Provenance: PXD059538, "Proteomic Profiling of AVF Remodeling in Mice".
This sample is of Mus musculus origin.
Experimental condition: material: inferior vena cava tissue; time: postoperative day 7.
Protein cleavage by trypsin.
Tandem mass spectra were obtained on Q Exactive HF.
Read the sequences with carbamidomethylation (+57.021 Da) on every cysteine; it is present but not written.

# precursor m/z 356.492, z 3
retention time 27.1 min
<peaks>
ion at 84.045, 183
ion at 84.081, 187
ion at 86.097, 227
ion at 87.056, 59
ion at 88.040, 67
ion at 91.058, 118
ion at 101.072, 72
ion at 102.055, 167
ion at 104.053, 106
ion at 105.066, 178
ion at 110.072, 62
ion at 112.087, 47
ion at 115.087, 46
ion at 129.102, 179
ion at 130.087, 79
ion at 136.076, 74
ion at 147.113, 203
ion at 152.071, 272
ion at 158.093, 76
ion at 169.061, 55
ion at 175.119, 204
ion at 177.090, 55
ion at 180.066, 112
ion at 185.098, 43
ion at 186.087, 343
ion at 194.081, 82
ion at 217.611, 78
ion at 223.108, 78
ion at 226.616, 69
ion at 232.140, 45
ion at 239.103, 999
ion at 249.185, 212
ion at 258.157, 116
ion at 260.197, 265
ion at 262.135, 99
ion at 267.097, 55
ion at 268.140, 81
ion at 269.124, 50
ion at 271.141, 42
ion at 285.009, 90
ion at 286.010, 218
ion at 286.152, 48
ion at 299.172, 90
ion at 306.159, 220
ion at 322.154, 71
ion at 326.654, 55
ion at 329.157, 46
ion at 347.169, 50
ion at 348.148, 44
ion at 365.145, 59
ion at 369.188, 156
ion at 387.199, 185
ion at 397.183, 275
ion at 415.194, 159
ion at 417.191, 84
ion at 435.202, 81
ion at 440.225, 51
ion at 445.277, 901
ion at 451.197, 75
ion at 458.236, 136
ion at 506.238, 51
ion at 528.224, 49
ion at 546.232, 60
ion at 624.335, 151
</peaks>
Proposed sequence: EREM(ox)AEMR
Posterior probability: 0.60
Alternative assignments: EREMAEM(ox)R, 0.35
Annotated peaks (best match): 175.119 is y1 | 306.159 is y2 | 435.202 is y3 | 506.238 is y4 | 286.152 is b2 | 415.194 is b3 | 158.093 is y1-NH3 | 417.191 is y3-H2O | 268.140 is b2-H2O | 269.124 is b2-NH3 | 397.183 is b3-H2O | 102.055 is a1 | 258.157 is a2 | 387.199 is a3 | 84.045 is immonium E-H2O | 104.053 is immonium M | 112.087 is immonium R-NH3